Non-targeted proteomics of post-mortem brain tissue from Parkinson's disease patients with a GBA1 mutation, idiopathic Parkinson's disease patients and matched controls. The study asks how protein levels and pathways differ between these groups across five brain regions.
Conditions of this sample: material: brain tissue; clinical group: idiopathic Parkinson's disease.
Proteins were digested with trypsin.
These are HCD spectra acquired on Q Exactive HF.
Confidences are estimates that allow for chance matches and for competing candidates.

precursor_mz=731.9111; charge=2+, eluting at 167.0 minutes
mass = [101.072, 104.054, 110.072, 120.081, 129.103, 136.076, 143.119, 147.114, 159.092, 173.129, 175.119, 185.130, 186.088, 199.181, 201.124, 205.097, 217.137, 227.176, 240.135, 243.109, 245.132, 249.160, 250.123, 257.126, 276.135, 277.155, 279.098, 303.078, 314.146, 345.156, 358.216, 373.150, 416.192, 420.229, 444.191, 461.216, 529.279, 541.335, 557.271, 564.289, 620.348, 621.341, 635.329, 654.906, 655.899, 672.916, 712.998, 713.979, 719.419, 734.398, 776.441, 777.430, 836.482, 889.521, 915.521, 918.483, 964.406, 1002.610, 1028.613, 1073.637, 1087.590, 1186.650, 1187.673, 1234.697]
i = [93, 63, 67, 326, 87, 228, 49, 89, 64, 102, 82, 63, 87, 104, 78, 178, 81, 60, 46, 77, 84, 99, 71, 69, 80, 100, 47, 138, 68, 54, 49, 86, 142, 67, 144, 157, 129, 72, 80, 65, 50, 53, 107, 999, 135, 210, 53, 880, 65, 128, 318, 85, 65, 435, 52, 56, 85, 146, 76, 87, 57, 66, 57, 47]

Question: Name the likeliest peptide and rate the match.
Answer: FGANAILGVSLAVCK (prob. 99%)

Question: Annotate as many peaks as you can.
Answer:
147.11 y1
250.12 y2
420.23 y4
620.35 y6
719.42 y7
776.44 y8
889.52 y9
1002.61 y10
1073.64 y11
1187.67 y12
205.10 b2
276.14 b3
461.22 b5
129.10 y1-H2O
373.15 b4-NH3
444.19 b5-NH3
557.27 b6-NH3
243.11 int(GAN)
257.13 int(ANA)
314.15 int(GANA)
120.08 immonium F

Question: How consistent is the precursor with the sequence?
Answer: The calculated m/z equals 731.9080; accordingly, the error equals +4.3 ppm.

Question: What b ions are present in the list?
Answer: b2, b3 and b5.

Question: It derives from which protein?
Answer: Gamma-enolase (ENO2, P09104), residues 106 to 120; it is shared, with other genes numbering 2.

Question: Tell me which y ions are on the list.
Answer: y1, y2, y4, y6, y7, y8, y9, y10, y11 and y12.